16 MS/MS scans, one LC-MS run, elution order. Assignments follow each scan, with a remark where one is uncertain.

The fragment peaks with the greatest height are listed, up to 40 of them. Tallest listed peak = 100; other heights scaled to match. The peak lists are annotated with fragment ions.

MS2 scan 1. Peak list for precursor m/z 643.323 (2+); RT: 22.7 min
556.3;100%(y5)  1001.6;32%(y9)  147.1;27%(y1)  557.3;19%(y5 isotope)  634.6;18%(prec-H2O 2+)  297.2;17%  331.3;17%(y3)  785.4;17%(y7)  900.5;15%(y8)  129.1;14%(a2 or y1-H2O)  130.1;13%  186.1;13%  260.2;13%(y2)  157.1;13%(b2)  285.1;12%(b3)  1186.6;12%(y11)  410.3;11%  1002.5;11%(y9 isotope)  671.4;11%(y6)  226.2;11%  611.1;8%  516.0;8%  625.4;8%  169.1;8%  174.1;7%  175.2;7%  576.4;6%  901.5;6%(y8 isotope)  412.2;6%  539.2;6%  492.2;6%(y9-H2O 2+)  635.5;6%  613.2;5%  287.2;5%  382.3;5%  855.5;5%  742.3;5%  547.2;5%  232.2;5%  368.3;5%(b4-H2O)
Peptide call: VGQTDNDPQAIK (prob. 0.99)
Species: Mycolicibacterium smegmatis

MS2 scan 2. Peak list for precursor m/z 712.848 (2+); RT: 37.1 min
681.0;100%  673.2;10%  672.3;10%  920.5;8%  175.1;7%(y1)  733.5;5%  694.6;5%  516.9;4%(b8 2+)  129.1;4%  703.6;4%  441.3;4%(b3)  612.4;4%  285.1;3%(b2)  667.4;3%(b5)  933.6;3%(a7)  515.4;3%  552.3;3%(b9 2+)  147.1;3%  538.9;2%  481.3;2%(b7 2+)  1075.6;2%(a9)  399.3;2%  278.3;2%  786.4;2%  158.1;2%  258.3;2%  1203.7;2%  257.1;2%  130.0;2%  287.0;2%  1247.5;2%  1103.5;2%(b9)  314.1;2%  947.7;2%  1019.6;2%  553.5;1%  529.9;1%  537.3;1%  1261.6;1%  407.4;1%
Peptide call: HFRPEFFAAM(+15.99)R (prob. 0.90)
Species: Mycolicibacterium smegmatis

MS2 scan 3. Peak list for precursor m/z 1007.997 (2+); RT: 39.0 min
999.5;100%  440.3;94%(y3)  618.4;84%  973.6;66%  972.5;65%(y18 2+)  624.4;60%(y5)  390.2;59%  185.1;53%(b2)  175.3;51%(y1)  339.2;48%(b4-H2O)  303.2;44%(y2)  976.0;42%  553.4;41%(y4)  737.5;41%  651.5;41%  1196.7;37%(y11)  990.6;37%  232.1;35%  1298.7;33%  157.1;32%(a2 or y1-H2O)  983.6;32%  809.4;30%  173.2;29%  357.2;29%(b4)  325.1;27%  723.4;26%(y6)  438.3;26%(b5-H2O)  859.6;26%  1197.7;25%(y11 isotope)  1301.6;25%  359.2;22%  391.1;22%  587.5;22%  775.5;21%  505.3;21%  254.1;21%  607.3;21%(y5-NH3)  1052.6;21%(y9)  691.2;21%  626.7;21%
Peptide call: ALATVDM(+15.99)TSGEEAVAIHQR (prob. 0.99)
Species: Mycolicibacterium smegmatis

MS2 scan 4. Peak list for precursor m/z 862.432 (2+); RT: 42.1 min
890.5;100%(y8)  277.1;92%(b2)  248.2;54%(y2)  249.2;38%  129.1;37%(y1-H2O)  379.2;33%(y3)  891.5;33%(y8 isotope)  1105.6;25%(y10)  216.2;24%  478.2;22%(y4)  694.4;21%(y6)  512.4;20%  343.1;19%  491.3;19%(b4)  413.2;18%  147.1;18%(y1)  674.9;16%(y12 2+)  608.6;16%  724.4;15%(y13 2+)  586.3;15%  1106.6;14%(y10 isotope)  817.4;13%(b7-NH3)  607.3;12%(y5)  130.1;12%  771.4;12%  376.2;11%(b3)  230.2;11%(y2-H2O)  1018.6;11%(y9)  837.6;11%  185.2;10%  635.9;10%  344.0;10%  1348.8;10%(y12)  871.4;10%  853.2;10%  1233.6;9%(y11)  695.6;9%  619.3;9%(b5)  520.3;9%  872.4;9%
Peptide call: FEVDQSKPVSEVMTK (prob. 0.99)
Species: Mycolicibacterium smegmatis

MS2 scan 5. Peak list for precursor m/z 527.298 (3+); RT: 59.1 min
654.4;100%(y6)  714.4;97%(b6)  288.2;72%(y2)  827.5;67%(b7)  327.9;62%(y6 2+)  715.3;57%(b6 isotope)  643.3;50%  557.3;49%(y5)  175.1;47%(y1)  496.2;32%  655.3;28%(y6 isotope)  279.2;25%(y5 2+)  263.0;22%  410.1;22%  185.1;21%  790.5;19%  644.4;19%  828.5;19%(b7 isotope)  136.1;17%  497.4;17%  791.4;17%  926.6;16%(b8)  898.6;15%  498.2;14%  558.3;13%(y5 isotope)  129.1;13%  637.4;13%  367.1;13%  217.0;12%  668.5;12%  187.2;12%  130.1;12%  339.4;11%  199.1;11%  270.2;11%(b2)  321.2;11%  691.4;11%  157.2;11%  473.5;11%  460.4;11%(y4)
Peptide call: LRSELDIVPPGDLR (prob. 0.99)
Species: Mycolicibacterium smegmatis

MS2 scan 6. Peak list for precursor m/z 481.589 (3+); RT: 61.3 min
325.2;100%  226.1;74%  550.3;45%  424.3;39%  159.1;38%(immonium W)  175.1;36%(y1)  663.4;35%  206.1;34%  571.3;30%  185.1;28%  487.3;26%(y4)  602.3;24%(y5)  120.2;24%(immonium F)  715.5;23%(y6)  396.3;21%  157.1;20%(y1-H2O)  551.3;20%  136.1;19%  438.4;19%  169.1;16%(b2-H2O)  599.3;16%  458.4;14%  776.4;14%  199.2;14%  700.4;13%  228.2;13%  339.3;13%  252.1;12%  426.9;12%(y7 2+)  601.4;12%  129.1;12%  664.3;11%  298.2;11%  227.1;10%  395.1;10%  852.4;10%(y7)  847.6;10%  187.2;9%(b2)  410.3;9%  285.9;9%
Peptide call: DAFAWHIDLAKR (prob. 0.99)
Species: Mycolicibacterium smegmatis

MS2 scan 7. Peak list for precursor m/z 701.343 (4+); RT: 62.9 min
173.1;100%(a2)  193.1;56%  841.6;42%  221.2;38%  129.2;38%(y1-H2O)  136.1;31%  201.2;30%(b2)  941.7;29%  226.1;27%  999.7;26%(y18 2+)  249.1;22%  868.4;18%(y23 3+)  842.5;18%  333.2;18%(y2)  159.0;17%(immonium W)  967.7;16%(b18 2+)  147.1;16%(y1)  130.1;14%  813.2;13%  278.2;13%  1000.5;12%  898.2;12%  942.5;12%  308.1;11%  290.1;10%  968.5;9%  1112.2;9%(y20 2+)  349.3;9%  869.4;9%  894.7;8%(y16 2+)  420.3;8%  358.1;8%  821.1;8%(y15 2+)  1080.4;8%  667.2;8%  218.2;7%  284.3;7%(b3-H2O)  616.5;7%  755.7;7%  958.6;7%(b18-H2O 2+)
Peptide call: TVTFMPKPLFGDNGSGM(+15.99)HAHQSLWK (prob. 0.70) / TVTFM(+15.99)PKPLFGDNGSGMHAHQSLWK (prob. 0.20)
Positional isomers that this scan does not fully resolve.
Species: Mycolicibacterium smegmatis

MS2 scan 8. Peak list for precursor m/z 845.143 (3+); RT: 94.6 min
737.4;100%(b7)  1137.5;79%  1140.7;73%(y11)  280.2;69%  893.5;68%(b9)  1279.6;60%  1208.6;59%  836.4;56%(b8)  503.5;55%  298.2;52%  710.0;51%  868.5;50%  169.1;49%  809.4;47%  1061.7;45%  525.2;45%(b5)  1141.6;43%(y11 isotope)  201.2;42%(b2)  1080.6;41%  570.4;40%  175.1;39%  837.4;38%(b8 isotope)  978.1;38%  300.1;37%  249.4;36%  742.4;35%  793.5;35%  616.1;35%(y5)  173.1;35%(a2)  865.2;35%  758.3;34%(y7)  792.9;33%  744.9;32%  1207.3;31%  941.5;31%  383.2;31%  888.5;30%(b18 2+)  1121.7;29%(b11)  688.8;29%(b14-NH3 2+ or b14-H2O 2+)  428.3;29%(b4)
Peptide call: SIARPVIVGIDGSQPAVDAAIWAVK (prob. 0.90)
Species: Mycolicibacterium smegmatis

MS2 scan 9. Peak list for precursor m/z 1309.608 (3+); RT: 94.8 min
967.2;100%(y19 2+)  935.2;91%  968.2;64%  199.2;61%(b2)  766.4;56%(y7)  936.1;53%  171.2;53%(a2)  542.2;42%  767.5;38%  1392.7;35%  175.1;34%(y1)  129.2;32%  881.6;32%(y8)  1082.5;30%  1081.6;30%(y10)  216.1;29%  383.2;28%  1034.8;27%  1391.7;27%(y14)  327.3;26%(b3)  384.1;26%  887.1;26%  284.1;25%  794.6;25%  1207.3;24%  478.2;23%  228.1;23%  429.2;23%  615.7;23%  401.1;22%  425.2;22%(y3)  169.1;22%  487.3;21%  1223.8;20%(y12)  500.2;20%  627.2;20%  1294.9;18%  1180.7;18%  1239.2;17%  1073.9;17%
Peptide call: VVQSGQGADEVFAGYHWYPPM(+15.99)AEPAAASLDGAVNSYR (prob. 0.90)
Species: Mycolicibacterium smegmatis

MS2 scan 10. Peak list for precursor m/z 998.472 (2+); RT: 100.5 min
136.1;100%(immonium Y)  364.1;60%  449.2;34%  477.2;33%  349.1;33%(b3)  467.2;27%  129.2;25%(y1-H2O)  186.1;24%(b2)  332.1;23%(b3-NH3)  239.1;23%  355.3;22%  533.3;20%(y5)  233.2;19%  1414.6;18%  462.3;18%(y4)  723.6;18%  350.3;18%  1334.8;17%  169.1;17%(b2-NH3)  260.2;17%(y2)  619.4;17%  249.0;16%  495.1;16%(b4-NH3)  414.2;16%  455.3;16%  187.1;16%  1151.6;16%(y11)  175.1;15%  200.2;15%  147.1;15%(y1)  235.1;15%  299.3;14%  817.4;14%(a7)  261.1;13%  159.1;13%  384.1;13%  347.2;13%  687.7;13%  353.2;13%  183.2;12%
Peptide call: QGYYADFGSMETLATTLK (prob. 0.90)
Species: Mycolicibacterium smegmatis

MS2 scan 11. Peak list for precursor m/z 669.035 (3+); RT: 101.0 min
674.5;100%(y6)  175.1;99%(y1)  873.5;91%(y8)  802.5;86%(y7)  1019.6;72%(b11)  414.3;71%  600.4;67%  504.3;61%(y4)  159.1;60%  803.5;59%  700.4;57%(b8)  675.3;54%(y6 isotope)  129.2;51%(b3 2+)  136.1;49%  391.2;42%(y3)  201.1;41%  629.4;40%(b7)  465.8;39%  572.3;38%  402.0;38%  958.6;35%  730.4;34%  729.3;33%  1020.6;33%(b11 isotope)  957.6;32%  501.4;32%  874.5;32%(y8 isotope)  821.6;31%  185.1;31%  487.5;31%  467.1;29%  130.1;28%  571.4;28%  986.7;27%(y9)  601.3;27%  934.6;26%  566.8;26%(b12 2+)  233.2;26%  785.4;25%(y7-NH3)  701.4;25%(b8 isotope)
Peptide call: KAGMGAIAFTALAQGLLTDR (prob. 0.99)
Species: Mycolicibacterium smegmatis

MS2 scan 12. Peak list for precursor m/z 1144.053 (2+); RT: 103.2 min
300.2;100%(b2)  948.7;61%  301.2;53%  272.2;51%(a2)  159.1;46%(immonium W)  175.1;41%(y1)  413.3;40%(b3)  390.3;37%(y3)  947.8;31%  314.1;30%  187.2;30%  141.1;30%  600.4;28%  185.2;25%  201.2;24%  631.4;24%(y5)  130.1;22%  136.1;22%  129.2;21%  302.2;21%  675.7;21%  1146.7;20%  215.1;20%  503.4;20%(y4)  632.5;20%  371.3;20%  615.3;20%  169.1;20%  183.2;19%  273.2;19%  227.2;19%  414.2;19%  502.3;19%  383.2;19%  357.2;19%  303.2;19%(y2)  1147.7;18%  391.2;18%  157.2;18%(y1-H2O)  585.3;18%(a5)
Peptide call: LWLAEEGDIDAQWEQLSQR (prob. 0.90)
Species: Mycolicibacterium smegmatis

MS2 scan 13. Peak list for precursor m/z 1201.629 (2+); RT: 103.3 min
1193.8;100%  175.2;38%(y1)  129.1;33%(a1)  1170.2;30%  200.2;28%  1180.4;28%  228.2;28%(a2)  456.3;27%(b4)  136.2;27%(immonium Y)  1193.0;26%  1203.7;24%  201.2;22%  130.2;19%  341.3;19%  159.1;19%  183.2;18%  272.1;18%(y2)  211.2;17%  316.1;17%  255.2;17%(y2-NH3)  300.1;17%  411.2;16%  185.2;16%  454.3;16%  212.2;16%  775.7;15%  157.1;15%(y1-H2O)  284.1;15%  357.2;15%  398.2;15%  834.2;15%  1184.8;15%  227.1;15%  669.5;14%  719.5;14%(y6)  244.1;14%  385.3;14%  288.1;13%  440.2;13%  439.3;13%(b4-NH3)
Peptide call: RVAEFLGFTEVFTSVGQVYPR (prob. 0.60)

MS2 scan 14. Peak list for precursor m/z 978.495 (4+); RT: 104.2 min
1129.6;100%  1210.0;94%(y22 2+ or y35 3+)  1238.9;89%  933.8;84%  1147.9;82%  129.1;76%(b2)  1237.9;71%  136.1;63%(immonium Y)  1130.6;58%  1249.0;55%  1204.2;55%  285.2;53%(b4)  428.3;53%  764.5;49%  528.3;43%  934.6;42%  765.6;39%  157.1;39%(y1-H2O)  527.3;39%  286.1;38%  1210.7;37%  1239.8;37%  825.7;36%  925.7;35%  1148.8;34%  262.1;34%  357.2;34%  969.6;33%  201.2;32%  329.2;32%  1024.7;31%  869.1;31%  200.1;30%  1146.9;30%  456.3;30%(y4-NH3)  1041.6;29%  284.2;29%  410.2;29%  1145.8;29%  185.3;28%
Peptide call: AGGVRDGVSGTLTPGAPASYAIWDVEELEVSAPANAVQR (prob. 0.60)

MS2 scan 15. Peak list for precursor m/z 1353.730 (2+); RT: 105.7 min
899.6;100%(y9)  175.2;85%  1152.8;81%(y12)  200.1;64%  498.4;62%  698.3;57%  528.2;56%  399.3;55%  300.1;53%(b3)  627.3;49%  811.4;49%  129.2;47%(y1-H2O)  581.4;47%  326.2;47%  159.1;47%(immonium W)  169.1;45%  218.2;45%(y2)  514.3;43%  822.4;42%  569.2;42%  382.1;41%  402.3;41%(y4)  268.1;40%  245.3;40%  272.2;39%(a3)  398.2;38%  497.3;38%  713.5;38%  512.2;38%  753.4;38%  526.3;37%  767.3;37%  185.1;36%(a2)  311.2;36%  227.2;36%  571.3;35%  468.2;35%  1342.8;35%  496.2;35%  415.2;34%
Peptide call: LVSWGSAGVAPDLMGIGPVPATEVALAK (prob. 0.60)

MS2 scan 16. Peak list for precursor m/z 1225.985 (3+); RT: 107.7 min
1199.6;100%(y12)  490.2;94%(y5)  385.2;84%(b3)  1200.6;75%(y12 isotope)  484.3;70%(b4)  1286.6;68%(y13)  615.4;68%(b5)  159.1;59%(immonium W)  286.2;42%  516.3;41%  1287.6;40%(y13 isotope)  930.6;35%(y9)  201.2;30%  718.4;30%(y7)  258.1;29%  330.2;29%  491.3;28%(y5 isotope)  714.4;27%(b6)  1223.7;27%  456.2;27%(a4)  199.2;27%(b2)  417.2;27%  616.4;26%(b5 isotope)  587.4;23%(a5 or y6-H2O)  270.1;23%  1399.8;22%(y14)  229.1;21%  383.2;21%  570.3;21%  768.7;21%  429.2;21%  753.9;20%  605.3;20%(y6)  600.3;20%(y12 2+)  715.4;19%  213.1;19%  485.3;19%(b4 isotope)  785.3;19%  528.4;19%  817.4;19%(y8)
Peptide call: VVWVMVPSGTITHSTIVELAGVLSPGDLVIDGGNSR (prob. 0.90)
Species: Mycolicibacterium smegmatis

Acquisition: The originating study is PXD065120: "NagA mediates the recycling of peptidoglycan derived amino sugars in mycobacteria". The specimen is from Mycolicibacterium smegmatis. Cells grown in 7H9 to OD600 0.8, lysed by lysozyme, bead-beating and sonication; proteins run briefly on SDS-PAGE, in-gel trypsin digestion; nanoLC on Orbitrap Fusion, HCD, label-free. Sample details: material: whole cells; medium: Middlebrook 7H9; time: mid-exponential phase (OD600 0.8); genotype: wild type. Proteolysis was carried out with trypsin. Spectra from Orbitrap Fusion. MS2 resolution: low (0.5 m/z tolerance).